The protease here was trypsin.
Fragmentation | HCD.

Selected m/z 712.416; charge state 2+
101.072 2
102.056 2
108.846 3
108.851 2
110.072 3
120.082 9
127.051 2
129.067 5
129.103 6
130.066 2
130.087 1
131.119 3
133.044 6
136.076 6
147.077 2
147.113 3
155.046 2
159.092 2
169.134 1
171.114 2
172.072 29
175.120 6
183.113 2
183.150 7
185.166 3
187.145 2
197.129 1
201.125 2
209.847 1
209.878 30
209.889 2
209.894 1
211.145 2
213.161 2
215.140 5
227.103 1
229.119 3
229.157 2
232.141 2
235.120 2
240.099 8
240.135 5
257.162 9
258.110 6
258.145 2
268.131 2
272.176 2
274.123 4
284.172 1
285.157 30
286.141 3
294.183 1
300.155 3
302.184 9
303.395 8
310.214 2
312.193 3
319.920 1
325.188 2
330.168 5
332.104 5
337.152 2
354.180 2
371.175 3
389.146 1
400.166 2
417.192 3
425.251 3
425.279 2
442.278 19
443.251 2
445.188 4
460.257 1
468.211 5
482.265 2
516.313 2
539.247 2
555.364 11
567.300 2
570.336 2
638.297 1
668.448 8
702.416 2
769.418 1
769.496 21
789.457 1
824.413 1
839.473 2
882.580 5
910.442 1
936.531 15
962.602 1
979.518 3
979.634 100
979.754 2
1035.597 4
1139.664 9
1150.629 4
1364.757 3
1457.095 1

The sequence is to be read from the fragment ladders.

The precursor has m/z 712.416 and charge 2+, which gives a neutral mass of 1422.817 Da.

y ladder from the C-terminus, baseline water + proton = 19.018:
y1 175.120: +156.102 = R
y2 232.141: +57.021 = G
y4 442.278: +210.137 = a gap that fits L/I + P (order open)
y5 555.364: +113.086 = L/I
y6 668.448: +113.084 = L/I
y7 769.496: +101.048 = T
y8 882.580: +113.084 = L/I
y9 979.634: +97.054 = P
y10 1139.664: +160.030 = C(+57.02)
Remainder from the last y ion to MH+: 284.16 = a gap that fits Q + R (order open)

b ladder from the N-terminus, baseline proton = 1.007:
b2 172.072: +171.065 = a gap that fits G + N (order open)
b3 285.157: +113.085 = L/I
b4 445.188: +160.031 = C(+57.02)

From these steps alone: (171.065 Da)LC[+57.0215]PLTLL(210.137 Da)GR. Leu and Ile weigh the same, so both are written L.

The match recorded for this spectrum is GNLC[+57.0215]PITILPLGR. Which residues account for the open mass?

171.065 Da is GN, whose residues add up to 171.064.
210.137 Da is PL, whose residues add up to 210.137.
The whole peptide comes to 1422.802 Da, against 1422.817 measured.

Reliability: fairly confident, 90%
Fragment annotation: {"immonium C(cam)": 133.044, "b2-NH3": 155.046, "int(LG)": 171.114, "b2": 172.072, "y1": 175.120, "int(PI-CO)": 183.150, "int(IT-CO)": 187.145, "int(IT-H2O)": 197.129, "int(PI)": 211.145, "int(IT)": 215.140, "y2": 232.141, "a3": 257.162, "b3-NH3": 268.131, "int(LC[+57.0215])": 274.123, "b3": 285.157, "int(PIT-H2O)": 294.183, "int(PIT)": 312.193, "int(LC[+57.0215]P)": 371.175, "a4": 417.192, "y4-NH3": 425.251, "int(PITI)": 425.279, "y4": 442.278, "b4": 445.188, "y5": 555.364, "y10^2": 570.336, "b6-NH3": 638.297, "y6": 668.448, "y7": 769.496, "y8": 882.580, "y9-NH3": 962.602, "y9": 979.634, "y10": 1139.664}